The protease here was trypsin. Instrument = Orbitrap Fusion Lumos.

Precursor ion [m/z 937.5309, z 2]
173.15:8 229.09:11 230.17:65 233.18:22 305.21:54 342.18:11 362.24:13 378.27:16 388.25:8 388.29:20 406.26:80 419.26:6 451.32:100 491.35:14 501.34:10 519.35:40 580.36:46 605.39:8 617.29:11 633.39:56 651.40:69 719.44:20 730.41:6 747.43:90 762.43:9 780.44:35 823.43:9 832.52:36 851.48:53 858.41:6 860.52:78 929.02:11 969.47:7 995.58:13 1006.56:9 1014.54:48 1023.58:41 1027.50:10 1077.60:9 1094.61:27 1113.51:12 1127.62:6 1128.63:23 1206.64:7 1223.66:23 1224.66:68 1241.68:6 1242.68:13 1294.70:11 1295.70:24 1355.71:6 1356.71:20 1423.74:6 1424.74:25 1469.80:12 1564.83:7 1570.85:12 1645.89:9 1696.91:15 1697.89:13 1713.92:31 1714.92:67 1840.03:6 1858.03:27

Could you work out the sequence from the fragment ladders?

The precursor at m/z 937.5309, charge 2+, has a neutral mass of 1873.047 Da.

y ions, from the C-terminus, starting at water plus a proton (19.018):
y1 451.32: +432.30 = K(+304.21)
y2 580.36: +129.04 = E
y3 651.40: +71.04 = A
y4 780.44: +129.04 = E
y5 851.48: +71.04 = A
y6 1014.54: +163.06 = Y
y7 1127.62: +113.08 = L/I
y8 1241.68: +114.06 = N
y9 1355.71: +114.03 = N
Gap from the last y ion to MH+: 518.34 = possibly L/I + T, after taking off the terminal +304.21

In the b series, reading runs from the N-terminus and begins at a proton (1.007):
b1 406.26: +405.25 = T with the terminal +304.21
b2 519.35: +113.09 = L/I
b3 633.39: +114.04 = N
b4 747.43: +114.04 = N
b5 860.52: +113.09 = L/I
b6 1023.58: +163.06 = Y
b7 1094.61: +71.03 = A
b8 1223.66: +129.05 = E
b9 1294.70: +71.04 = A
b10 1423.74: +129.04 = E
Delta (MH+ - H2O - last b): 432.30 = K(+304.21)

Spectrum assigned to (tmtpro)-TLNNLYAEAEK(tmtpro) (calc. 1873.044 Da). The masses do not tell L from I, so that choice is not read from the ladders.

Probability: 99%
Explained peaks:
229.09: internal NN
305.21: intact tag
342.18: internal LNN
378.27: a1
406.26: b1
451.32: y1
491.35: a2
501.34: b2-H2O
519.35: b2
580.36: y2
605.39: a3
633.39: b3
651.40: y3
719.44: a4
730.41: b4-NH3
747.43: b4
762.43: y4-H2O
780.44: y4
832.52: a5
851.48: y5
860.52: b5
995.58: a6
1006.56: b6-NH3
1014.54: y6
1023.58: b6
1077.60: b7-NH3
1094.61: b7
1127.62: y7
1206.64: b8-NH3
1223.66: b8
1241.68: y8
1294.70: b9
1355.71: y9
1423.74: b10